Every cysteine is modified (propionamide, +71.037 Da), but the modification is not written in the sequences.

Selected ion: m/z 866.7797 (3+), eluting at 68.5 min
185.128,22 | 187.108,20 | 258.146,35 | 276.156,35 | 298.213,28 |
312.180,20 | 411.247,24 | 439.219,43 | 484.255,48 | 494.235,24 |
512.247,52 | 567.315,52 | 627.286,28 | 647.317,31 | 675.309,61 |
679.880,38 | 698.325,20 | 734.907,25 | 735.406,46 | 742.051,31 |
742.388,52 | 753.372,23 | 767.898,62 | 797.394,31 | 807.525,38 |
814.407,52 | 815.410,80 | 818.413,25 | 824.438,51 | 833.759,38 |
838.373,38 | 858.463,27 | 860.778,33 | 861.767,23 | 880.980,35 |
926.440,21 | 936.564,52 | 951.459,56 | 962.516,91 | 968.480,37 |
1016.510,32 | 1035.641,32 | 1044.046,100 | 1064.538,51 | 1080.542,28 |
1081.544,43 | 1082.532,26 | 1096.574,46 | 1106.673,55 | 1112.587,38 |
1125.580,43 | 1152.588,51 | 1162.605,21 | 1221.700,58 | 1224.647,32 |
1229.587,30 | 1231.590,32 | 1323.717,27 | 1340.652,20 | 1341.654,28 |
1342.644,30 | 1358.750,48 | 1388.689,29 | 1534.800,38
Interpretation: VSSTHYYLLPERPPYLDKYEK [99%]
Modified residues: none
Formula: C122H180N28O35
Monoisotopic mass: 2597.3166 Da
Intensity explained: 43%
Bonds covered: 12 of 20
Source protein: ERBB receptor feedback inhibitor 1 (ERRFI1, Q9UJM3)
Residues: 389-409
Neutral mass: 2597.317 Da
What each peak is:
y(2): 276.156
y(3): 439.219
y(4): 567.315
y(9): 1152.588
y(12): 1534.800
y(12)++: 767.898
y(13)++: 824.438
y(14)++: 880.980
y(15)++: 962.516
y(16)++: 1044.046
y(17)++: 1112.587
y(20)+++: 833.759
b(2): 187.108
b(5): 512.247
b(6): 675.309
b(7): 838.373
b(8): 951.459
b(9): 1064.538
b(17)++: 1016.510
y(2)-H2O: 258.146
b(5)-H2O: 494.235
a(6): 647.317
prec-H2O+++: 860.778

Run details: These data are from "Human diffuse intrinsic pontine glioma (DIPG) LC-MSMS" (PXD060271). Species: Homo sapiens. Protein cleavage by trypsin. The peptide ions were fragmented by HCD; the mass spectrometer was Q Exactive HF.